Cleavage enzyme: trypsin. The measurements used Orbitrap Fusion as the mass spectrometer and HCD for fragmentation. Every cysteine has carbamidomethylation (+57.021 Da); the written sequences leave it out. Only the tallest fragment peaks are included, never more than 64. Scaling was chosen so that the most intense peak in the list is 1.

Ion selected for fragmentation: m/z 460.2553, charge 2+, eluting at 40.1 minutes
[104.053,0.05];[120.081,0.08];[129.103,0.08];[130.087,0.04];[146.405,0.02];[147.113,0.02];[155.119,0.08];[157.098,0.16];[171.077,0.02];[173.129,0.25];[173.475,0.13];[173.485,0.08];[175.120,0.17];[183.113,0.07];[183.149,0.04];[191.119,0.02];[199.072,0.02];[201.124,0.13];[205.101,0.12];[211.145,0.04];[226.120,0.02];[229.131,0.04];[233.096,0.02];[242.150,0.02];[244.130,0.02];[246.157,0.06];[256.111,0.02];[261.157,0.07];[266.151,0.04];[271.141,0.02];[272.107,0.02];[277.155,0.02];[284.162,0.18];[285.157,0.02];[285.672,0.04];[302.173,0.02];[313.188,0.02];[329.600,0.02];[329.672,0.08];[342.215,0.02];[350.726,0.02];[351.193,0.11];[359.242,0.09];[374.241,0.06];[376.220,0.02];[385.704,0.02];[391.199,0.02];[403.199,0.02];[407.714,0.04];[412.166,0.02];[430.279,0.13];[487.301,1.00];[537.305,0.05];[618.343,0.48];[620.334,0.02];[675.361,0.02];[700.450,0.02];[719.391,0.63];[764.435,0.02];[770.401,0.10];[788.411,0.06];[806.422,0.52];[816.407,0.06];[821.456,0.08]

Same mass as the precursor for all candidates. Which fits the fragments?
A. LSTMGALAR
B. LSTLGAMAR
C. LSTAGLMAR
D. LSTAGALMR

LSTMGALAR (A).

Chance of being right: 99%
Peaks accounted for:
y5	487.301
y7	719.391
y8	806.422
y6	618.343
a2	173.129
b3-H2O	284.162
y1	175.120
y4	430.279
b2	201.124
TM-CO internal	205.101
y7-H2O²⁺	351.193
y3	359.242
b2-H2O	183.113
y2	246.157
y8-H2O	788.411
immonium M	104.053
y2-NH3	229.131
y3-NH3	342.215
GALA internal	313.188
TM internal	233.096
b3	302.173
GAL internal	242.150